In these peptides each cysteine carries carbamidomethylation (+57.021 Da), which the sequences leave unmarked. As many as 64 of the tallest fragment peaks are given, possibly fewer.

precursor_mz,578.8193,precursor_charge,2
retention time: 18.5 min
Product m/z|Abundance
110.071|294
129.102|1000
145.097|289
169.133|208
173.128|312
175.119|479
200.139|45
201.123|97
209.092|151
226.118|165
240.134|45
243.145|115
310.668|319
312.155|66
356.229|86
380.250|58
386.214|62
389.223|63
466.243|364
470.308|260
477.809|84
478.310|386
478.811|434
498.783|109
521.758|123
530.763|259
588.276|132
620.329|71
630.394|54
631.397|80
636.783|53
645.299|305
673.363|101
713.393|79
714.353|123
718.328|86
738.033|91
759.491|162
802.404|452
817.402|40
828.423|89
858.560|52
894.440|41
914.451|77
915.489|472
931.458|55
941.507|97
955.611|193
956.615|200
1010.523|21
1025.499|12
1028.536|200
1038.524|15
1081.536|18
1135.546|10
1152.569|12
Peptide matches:
- KSLDQDPVVR	90%
Mass error: -0.6 ppm | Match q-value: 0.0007 | From protein: Heat shock protein 105 kDa (HSPH1, Q92598) | Measured neutral mass: 1155.624 Da | Order not fixed by the main ion series: Q5-D6, P7-V9
Peak annotations: {"175.119": "y1+", "470.308": "y4+", "1028.536": "y9+", "941.507": "y8+", "828.423": "y7+", "356.229": "y3-NH3+", "713.393": "y6+", "1010.523": "y9-H2O+"}

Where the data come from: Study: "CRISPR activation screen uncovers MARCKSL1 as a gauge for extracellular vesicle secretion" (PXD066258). The material is from Homo sapiens. TurboID streptavidin pull-down gel bands; reduction, alkylation, in-gel trypsin digestion. Enzymatic digestion was performed using trypsin. The experiment used HCD for fragmentation.